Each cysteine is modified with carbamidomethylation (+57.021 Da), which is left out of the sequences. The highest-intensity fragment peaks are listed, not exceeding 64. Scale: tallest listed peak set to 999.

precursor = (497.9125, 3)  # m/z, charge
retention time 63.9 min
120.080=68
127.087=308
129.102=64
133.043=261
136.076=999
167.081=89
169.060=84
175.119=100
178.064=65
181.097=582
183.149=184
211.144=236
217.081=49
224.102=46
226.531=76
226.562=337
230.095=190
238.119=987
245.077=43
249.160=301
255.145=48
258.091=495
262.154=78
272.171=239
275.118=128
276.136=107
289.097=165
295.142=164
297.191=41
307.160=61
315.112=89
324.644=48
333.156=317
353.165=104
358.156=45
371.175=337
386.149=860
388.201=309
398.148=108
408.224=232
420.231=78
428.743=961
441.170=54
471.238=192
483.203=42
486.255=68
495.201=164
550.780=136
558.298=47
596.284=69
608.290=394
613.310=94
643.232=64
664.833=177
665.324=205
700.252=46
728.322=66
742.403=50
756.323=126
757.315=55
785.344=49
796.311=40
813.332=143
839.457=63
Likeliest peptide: YLDEDPWERLR (0.99)
PTMs: none; Formula: C67H98N18O21; Theoretical neutral mass: 1490.7154 Da; Matched intensity: 27%; Cleavages seen: 6 of 10; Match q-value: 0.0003; Organism: Fervidobacterium changbaicum; Residues whose order the peaks leave open: P6-L10
Annotation:
120.080=68 = unassigned
127.087=308 = unassigned
129.102=64 = unassigned
133.043=261 = unassigned
136.076=999 = imm Y
167.081=89 = unassigned
169.060=84 = unassigned
175.119=100 = y1
178.064=65 = unassigned
181.097=582 = unassigned
183.149=184 = unassigned
211.144=236 = unassigned
217.081=49 = unassigned
224.102=46 = unassigned
226.531=76 = unassigned
226.562=337 = unassigned
230.095=190 = unassigned
238.119=987 = unassigned
245.077=43 = unassigned
249.160=301 = a2
255.145=48 = unassigned
258.091=495 = unassigned
262.154=78 = unassigned
272.171=239 = unassigned
275.118=128 = unassigned
276.136=107 = unassigned
289.097=165 = unassigned
295.142=164 = unassigned
297.191=41 = unassigned
307.160=61 = unassigned
315.112=89 = unassigned
324.644=48 = unassigned
333.156=317 = unassigned
353.165=104 = unassigned
358.156=45 = unassigned
371.175=337 = unassigned
386.149=860 = unassigned
388.201=309 = unassigned
398.148=108 = unassigned
408.224=232 = unassigned
420.231=78 = y6-NH3(2+)
428.743=961 = y6(2+)
441.170=54 = unassigned
471.238=192 = unassigned
483.203=42 = unassigned
486.255=68 = y7(2+)
495.201=164 = unassigned
550.780=136 = y8(2+)
558.298=47 = unassigned
596.284=69 = unassigned
608.290=394 = y9(2+)
613.310=94 = unassigned
643.232=64 = unassigned
664.833=177 = y10(2+)
665.324=205 = unassigned
700.252=46 = unassigned
728.322=66 = unassigned
742.403=50 = y5-NH3
756.323=126 = unassigned
757.315=55 = unassigned
785.344=49 = unassigned
796.311=40 = unassigned
813.332=143 = unassigned
839.457=63 = y6-NH3

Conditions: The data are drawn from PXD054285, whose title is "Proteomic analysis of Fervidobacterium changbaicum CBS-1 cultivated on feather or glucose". This one is from Fervidobacterium changbaicum. Proteins were cut into peptides with trypsin. The data come from Orbitrap Exploris 480.